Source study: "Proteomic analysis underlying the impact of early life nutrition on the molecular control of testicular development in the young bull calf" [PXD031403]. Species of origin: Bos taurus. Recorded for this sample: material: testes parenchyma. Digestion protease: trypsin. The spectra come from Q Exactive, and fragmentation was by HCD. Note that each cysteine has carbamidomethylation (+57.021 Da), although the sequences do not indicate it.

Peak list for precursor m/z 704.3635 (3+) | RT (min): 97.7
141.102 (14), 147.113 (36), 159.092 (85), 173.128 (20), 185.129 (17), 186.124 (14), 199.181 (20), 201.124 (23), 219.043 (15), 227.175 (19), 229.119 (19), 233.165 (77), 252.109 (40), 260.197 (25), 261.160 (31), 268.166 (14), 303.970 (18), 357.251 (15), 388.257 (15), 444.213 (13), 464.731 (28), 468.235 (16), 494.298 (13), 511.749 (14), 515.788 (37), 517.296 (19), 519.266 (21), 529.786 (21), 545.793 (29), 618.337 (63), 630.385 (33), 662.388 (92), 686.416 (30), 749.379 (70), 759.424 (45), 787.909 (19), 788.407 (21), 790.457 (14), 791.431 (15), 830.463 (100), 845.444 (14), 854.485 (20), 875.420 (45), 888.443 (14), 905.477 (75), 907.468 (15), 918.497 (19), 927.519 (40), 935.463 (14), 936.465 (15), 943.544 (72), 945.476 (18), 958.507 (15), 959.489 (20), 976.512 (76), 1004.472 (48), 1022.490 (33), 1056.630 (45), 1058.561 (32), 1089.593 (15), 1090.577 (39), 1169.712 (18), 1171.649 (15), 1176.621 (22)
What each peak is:
mz,ion
147.113,y1
260.197,y2
494.298,y4
662.388,y6
791.431,y7
905.477,y8
976.512,y9
1089.593,y10
1176.621,y11
252.109,b2
519.266,b5
618.337,b6
749.379,b7
935.463,b8
468.235,b8++
1022.490,b9
511.749,b9++
888.443,y8-NH3
958.507,y9-H2O
959.489,y9-NH3
787.909,y14-H2O++
1004.472,b9-H2O
907.468,a8
173.128,int(SL-CO)
185.129,int(LA)
201.124,int(SL)
233.165,int(FL-CO)
261.160,int(FL)
268.166,int(PAV)
159.092,imm W
788.407,y14-H2O++ iso1
936.465,b8 iso1
First choice: NHPAVVMWSLANEPASFLK
Probability correct: 99%
Mods: none
Formula: C97H147N25O26S
Precursor mass error: +0.8 ppm
Share of listed intensity explained: 55%
Bonds covered: 13 of 18
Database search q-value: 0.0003
Measured neutral mass: 2110.069 Da
Order not fixed by the main ion series: N1-H2, P3-V5, P14-A15, S16-F17